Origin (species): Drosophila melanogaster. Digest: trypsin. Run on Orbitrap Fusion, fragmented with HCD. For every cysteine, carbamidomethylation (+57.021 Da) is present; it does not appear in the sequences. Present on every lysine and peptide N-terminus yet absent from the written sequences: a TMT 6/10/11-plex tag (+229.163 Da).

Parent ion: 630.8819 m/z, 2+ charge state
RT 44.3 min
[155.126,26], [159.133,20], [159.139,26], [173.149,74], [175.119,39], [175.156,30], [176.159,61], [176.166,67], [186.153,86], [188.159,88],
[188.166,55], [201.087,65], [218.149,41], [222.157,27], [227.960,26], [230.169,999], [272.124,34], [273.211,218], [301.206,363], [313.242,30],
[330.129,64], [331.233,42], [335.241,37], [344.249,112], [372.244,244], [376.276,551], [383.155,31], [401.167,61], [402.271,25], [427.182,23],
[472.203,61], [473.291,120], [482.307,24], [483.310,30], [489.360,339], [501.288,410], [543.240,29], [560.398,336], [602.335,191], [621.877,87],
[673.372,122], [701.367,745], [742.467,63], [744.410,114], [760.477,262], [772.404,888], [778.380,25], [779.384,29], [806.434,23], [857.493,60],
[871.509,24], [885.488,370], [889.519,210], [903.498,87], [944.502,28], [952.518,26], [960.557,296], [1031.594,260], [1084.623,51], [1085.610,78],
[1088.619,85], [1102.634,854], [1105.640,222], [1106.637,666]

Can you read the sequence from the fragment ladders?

The precursor at m/z 630.8819 with charge 2+ has a neutral mass of 1259.749 Da.

The y ladder begins at 19.018 (water plus a proton) and is read from the C-terminus:
y1 376.276: +357.258 = K(+229.16)
y2 489.360: +113.084 = L/I
y3 560.398: +71.038 = A
y5 760.477: +200.079 = a gap that could be A + E
y6 889.519: +129.042 = E
y7 960.557: +71.038 = A
Interval from the last y ion to the full peptide (MH+): 300.20 = A with the terminal +229.16

Reading the b ions from the N-terminus, with a proton (1.007) as the start:
b1 301.206: +300.199 = A with the terminal +229.16
b2 372.244: +71.038 = A
b3 501.288: +129.044 = E
b5 701.367: +200.079 = a gap that could be A + E
b6 772.404: +71.037 = A
b7 885.488: +113.084 = L/I
From the final b ion to the whole peptide (MH+ minus water): 357.26 = K(+229.16)

These steps get as far as AAE(200.079 Da)ALK, leaving the gaps open. Leu and Ile weigh the same, so both are written L.

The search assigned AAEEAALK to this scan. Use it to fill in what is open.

Gap 200.079 -> EA (200.080)
Its calculated mass is 1259.749 Da, and the precursor gives 1259.749.

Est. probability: 99%
Marked peaks: 201.087: int(AE), 230.169: tag ion, 272.124: int(EAA), 273.211: a1, 301.206: b1, 330.129: int(AEE), 344.249: a2, 372.244: b2, 376.276: y1, 401.167: int(AEEA), 473.291: a3, 489.360: y2, 501.288: b3, 560.398: y3, 621.877: precursor-H2O++, 673.372: a5, 701.367: b5, 742.467: y5-H2O, 744.410: a6, 760.477: y5, 772.404: b6, 857.493: a7, 871.509: y6-H2O, 885.488: b7, 889.519: y6, 960.557: y7